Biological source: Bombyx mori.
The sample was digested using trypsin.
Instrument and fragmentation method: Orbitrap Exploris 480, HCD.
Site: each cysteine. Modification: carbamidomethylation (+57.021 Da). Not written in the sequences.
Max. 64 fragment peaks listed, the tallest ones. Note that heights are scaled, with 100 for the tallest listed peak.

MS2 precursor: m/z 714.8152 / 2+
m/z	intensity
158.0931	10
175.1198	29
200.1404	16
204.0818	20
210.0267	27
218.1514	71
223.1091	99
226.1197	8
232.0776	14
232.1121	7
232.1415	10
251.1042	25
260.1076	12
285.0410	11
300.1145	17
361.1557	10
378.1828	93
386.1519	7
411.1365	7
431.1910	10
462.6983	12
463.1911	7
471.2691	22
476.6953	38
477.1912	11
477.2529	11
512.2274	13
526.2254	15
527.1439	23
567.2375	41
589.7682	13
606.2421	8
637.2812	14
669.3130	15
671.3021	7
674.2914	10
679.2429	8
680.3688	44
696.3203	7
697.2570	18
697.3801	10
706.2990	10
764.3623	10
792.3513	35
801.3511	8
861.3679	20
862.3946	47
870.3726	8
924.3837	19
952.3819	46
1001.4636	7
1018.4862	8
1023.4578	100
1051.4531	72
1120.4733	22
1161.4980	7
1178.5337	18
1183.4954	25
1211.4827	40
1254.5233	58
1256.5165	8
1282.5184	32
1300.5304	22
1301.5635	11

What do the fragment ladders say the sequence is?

With m/z 714.8152 and charge 2+, the precursor has a neutral mass of 1427.616 Da.

y series, read from the C-terminus, beginning at water plus a proton (19.018):
y2 218.1514: +199.1336 = a gap that may be A + K (this step gives no order)
y3 378.1828: +160.0314 = C(+57.02)
y4 477.2529: +99.0701 = V
y5 637.2812: +160.0283 = C(+57.02)
y7 862.3946: +225.1134 = a gap that may be P + Q (this step gives no order)
y9 1178.5337: +316.1391 = a gap that may be C(+57.02) + R (this step gives no order)
Taking the last y ion from MH+ leaves 250.09 = a gap that may be S + Y (this step gives no order)

The b ions, taken from the N-terminus, build up from a proton (1.007):
b2 251.1042: +250.0969 = a gap that may be S + Y (this step gives no order)
b3 411.1365: +160.0323 = C(+57.02)
b4 567.2375: +156.1010 = R
b6 792.3513: +225.1138 = a gap that may be P + Q (this step gives no order)
b7 952.3819: +160.0306 = C(+57.02)
b8 1051.4531: +99.0712 = V
b9 1211.4827: +160.0296 = C(+57.02)
b10 1282.5184: +71.0357 = A
End of the b ladder to MH+ - H2O: 128.09 = K

Partial sequence: [250.0969]CR[225.1138]CVCAK.

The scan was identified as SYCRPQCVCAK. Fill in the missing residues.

SY accounts for the 250.0969 gap (calc. 250.095).
PQ accounts for the 225.1138 gap (calc. 225.111).
Whole peptide: calculated 1427.611 Da, measured 1427.616.

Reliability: 0.99
Peak assignments: y2 +AK 218.15, y3 +C 378.18, y4 +V 477.25, y5 +C 637.28, y7 +PQ 862.39, y9 +CR 1178.53, y9(2+) 589.77, y10(2+) +Y 671.30, b2 +SY 251.10, b3 +C 411.14, b4 +R 567.24, b6 +PQ 792.35, b7 +C 952.38, b7(2+) 476.70, b8 +V 1051.45, b8(2+) 526.23, b9 +C 1211.48, b9(2+) 606.24, b10 +A 1282.52, y2-18 200.14, y3-17 361.16, y8-17 1001.46, y9-17 1161.50, a2 223.11, a7 924.38, a8 1023.46, a9 1183.50, a10 1254.52, precursor-17(2+) 706.30, internal CA-28 204.08, internal PQ 226.12, internal CA 232.08, internal CV-28 232.11, internal CV 260.11, internal PQC 386.15